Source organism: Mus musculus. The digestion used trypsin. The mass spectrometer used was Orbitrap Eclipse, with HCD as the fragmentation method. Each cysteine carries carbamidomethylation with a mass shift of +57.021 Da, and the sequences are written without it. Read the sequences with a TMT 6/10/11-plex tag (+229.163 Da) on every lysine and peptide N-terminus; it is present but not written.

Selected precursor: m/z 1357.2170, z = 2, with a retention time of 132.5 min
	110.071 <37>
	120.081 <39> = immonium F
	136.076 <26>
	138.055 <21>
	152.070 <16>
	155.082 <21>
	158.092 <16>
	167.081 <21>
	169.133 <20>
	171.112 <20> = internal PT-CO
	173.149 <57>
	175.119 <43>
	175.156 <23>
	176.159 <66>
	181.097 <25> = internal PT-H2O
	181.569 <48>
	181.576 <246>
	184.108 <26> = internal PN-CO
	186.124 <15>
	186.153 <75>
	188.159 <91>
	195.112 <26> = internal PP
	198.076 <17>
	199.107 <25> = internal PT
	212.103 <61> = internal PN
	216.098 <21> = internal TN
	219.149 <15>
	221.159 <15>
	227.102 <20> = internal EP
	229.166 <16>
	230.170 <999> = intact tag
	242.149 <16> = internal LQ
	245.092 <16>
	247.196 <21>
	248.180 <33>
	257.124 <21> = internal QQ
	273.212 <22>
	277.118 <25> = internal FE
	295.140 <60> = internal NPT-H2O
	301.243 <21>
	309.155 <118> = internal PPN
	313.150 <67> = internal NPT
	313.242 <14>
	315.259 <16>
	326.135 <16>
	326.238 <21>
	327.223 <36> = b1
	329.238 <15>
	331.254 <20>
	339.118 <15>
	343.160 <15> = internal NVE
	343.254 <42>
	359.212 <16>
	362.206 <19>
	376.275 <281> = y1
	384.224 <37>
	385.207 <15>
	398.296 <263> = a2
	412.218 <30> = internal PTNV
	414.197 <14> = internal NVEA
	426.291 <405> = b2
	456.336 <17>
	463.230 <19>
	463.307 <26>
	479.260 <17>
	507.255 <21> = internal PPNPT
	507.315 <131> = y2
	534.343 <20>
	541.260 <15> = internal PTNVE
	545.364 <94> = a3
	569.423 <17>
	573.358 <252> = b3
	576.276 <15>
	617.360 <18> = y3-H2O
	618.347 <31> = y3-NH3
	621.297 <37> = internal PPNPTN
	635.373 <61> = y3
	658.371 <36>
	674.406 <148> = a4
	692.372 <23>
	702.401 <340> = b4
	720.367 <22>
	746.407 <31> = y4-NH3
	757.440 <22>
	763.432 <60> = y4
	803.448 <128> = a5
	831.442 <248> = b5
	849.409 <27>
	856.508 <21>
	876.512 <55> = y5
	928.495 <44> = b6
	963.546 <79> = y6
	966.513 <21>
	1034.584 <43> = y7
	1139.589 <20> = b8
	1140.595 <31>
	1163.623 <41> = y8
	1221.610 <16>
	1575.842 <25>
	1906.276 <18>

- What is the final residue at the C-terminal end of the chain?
  K, that is, lysine.

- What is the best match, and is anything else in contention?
  PVFEEPPNPTNVEASLQQMK (99%)